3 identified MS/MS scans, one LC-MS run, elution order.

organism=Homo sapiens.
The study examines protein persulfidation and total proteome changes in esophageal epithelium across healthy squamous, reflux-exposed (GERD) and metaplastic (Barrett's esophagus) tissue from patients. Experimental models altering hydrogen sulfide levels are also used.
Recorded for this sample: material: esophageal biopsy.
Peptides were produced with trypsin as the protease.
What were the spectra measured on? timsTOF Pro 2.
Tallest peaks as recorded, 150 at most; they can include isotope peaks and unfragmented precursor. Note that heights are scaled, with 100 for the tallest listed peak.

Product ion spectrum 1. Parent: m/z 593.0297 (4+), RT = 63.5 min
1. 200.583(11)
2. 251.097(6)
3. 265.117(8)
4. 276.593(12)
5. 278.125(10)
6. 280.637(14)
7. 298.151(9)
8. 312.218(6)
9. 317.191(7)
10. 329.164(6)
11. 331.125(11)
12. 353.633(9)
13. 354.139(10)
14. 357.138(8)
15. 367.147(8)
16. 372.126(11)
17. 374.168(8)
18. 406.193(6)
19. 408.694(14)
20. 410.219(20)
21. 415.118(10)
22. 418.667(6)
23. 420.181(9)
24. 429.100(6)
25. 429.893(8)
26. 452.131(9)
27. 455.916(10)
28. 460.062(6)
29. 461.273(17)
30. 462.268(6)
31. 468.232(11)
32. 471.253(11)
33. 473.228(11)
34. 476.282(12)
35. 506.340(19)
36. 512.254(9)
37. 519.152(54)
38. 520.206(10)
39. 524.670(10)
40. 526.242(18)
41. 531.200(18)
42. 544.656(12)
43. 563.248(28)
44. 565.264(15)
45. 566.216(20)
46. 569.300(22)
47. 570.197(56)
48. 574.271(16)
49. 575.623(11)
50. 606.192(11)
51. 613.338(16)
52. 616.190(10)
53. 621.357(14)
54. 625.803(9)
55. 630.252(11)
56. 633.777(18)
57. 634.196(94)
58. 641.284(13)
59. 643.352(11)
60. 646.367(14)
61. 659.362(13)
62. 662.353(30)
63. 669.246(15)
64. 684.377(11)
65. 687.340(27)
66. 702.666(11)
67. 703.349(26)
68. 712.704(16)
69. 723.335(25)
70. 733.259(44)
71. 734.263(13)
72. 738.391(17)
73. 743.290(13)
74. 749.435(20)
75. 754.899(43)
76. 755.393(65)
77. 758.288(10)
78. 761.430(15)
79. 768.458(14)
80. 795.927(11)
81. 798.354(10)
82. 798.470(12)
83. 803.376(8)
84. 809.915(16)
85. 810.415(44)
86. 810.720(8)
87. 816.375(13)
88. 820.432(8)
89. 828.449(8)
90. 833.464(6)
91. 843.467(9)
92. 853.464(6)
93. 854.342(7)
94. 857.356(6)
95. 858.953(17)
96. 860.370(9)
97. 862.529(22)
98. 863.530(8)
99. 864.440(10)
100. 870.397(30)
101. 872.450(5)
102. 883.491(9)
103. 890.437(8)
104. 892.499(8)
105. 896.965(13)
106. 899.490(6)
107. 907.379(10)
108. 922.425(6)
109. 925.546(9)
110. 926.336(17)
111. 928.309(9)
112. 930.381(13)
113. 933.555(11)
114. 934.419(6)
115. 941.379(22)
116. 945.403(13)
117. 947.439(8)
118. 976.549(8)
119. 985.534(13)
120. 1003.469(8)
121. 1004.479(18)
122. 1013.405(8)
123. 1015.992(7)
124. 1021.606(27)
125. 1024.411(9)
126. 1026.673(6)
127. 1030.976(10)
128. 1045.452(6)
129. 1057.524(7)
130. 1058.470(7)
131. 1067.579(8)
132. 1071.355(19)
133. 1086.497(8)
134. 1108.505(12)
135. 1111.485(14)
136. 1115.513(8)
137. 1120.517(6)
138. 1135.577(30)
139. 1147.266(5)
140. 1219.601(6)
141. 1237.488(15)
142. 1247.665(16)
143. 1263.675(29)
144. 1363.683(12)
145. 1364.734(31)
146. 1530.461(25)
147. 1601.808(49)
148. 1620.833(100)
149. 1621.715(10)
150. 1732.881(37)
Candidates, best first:
- SHM[+15.9949]M[+15.9949]DVQGSTQDSAIKDFVLK 90%
Identified fragments:
372.126 → b3
506.340 → y4
570.197 → b5-64
616.190 → b5-18
621.357 → y5
634.196 → b5
733.259 → b6
734.263 → b6 13C
754.899 → y14(2+)
809.915 → y15-18(2+)
810.415 → y15-17(2+)
854.342 → b8-64
862.529 → y7
863.530 → y7 13C
933.555 → y8
941.379 → b9-64
1263.675 → y11
1364.734 → y12

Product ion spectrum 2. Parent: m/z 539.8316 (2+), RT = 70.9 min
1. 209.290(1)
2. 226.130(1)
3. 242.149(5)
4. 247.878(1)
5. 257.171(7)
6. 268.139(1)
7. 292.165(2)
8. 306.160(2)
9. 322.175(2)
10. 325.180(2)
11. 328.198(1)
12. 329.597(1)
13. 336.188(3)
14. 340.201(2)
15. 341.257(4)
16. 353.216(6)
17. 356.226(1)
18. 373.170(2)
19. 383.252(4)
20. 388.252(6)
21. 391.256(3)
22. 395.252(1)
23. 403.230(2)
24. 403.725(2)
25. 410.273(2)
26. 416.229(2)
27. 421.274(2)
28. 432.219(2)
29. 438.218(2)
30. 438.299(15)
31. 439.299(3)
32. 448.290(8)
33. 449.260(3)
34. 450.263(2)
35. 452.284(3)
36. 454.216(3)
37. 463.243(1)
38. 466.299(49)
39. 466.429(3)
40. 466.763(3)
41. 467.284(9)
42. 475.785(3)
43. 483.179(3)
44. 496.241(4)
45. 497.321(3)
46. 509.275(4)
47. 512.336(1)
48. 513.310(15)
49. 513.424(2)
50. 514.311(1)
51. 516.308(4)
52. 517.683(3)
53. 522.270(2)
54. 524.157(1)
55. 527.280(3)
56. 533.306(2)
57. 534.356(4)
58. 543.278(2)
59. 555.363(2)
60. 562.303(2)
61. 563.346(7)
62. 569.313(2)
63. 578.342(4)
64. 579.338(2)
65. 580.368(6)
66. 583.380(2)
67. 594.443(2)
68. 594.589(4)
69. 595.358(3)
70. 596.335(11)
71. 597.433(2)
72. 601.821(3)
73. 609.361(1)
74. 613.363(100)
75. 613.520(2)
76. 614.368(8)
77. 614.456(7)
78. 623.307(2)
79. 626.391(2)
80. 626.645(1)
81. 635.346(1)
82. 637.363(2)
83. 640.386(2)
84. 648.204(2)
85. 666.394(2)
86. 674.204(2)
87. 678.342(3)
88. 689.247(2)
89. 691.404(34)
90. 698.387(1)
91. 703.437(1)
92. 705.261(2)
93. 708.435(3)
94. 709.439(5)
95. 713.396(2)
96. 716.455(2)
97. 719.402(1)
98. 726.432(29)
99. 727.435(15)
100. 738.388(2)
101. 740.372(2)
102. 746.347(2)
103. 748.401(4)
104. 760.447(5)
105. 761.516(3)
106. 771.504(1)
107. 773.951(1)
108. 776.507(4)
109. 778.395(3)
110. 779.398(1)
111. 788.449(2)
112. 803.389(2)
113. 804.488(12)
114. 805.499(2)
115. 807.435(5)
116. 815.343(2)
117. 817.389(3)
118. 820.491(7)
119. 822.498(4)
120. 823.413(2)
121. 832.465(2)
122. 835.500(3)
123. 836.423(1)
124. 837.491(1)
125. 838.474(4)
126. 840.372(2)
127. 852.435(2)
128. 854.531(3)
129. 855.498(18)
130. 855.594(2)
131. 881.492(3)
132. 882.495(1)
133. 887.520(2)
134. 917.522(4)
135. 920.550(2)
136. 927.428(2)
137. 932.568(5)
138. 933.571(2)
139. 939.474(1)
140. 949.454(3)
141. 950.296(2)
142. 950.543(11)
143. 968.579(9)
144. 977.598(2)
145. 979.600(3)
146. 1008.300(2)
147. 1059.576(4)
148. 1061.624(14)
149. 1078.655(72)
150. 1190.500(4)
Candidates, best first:
- [-17.0265]-QLKLPQIQK 99%
Identified fragments:
336.188 → b3-17
353.216 → b3
388.252 → y3
448.290 → b4-18
452.284 → internal LPQI
466.299 → b4
516.308 → y4
563.346 → b5
596.335 → y5-17
613.363 → y5
614.368 → y5 13C
691.404 → b6
726.432 → y6
727.435 → y6 13C
804.488 → b7
854.531 → y7
932.568 → b8
933.571 → b8 13C
1078.655 → prec

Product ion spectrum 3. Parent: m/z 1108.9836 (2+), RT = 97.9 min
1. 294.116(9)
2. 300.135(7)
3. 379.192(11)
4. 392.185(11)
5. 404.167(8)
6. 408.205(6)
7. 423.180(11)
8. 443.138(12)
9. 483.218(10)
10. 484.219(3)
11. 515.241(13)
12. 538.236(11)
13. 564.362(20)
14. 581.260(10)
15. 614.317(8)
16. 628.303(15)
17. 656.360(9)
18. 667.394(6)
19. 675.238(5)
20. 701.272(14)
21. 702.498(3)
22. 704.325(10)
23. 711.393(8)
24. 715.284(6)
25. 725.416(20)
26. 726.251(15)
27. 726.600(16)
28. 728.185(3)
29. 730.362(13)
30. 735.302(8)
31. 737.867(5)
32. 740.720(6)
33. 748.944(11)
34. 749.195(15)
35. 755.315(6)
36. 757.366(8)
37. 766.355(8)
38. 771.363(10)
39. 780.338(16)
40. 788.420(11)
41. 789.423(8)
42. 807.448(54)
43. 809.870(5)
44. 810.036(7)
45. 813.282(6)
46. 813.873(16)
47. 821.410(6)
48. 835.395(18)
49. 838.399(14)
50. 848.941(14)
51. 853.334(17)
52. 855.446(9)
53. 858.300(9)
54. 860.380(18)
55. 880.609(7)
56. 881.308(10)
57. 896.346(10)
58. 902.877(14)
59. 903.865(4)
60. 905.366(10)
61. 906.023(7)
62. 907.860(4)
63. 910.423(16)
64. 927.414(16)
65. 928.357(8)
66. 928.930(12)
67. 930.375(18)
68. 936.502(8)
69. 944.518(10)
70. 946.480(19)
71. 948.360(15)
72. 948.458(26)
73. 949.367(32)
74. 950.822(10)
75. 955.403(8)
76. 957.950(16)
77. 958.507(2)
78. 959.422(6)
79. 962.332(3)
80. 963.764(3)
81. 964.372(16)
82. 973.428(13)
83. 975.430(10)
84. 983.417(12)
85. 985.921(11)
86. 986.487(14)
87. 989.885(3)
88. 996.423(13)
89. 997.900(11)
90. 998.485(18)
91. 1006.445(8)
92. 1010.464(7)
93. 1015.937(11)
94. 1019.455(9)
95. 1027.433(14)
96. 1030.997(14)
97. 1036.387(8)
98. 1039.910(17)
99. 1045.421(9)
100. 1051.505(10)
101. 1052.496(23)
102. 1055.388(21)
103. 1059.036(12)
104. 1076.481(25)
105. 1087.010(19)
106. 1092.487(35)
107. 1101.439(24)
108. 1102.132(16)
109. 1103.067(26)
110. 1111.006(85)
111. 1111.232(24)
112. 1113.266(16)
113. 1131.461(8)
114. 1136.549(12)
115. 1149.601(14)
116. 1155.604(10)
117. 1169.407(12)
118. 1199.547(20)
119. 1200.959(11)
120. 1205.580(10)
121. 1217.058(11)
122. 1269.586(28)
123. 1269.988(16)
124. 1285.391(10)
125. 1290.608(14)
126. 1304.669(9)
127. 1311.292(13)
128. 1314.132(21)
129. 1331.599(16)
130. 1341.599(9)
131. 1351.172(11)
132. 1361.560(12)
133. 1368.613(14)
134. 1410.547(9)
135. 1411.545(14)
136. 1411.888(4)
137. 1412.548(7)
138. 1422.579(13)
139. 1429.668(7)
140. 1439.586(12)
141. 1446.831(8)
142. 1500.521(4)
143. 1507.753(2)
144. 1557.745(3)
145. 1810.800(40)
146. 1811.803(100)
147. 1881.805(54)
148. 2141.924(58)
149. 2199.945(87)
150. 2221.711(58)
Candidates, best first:
- FTSAPDDDVAM[+15.9949]DEPFLQFR 90%
Identified fragments:
807.448 → y6
930.375 → b9-18
936.502 → y7
1051.505 → y8
1205.580 → y10-64
1269.586 → y10
1410.547 → b13
1411.545 → b13 13C
1412.548 → b13 13C2
1810.800 → y15
1881.805 → y16